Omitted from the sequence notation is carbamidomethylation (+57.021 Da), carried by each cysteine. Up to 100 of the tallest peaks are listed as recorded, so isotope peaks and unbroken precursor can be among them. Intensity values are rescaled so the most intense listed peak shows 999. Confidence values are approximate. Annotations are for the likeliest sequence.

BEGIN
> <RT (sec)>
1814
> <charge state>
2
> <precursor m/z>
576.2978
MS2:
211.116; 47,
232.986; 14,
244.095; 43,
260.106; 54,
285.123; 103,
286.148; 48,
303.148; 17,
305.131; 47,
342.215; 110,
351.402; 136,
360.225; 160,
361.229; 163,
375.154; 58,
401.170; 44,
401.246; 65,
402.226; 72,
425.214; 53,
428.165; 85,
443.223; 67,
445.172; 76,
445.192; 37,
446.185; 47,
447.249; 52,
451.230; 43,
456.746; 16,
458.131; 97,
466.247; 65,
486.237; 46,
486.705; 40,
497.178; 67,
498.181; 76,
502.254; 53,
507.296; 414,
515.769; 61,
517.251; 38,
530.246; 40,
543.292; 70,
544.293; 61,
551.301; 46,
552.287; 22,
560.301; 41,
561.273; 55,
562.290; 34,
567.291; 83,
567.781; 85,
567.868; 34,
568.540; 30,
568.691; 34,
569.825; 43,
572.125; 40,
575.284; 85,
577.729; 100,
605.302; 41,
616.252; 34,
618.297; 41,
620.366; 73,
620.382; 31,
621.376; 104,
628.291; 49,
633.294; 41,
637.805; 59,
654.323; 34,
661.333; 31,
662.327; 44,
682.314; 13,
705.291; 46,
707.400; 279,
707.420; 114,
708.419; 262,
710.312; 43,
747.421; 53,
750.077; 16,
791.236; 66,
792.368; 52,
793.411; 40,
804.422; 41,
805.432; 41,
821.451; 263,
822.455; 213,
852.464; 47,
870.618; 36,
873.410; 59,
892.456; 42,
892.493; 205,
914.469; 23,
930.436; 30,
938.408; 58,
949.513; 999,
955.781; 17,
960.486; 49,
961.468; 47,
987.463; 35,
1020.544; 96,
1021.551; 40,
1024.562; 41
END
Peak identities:
m/z 260.11: b3+
m/z 342.22: y4-H2O+
m/z 360.23: y4+
m/z 402.23: y8-H2O++
m/z 428.17: b5-NH3+
m/z 445.19: b5+
m/z 466.25: y10-H2O++
m/z 507.30: y5+
m/z 567.29: parent-H2O++
m/z 567.78: parent-NH3++
m/z 620.38: y6+
m/z 707.40: y7+
m/z 792.37: b8+
m/z 804.42: y8-NH3+
m/z 821.45: y8+
m/z 822.46: y8+ M+1
m/z 892.49: y9+
m/z 930.44: b10-H2O+
m/z 949.51: y10+
m/z 987.46: b11-H2O+
m/z 1020.54: y11+
m/z 1021.55: y11+ M+1
Potential peptides:
#1 MAGANSIFVGGK | 0.99
Mods: none | Chemical formula: C50H82N14O15S | Matched intensity: 46% | Cleavages seen: 8 of 11 | Protein: Biotin synthase (bioB, B8H640) | Residues: 288-299 | Species: Caulobacter vibrioides | Measured neutral mass: 1150.581 Da | Order not fixed by the main ion series: V9-K12

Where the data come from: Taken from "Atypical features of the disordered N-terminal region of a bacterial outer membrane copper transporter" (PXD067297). Sampled organism(s): Caulobacter vibrioides NA1000. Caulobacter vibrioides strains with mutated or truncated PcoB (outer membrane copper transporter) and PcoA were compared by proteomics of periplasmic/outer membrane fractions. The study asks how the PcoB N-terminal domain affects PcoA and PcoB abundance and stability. The sample: strain: NA1000; medium: PYE. Digestion: trypsin. Note that the instrument was timsTOF Pro.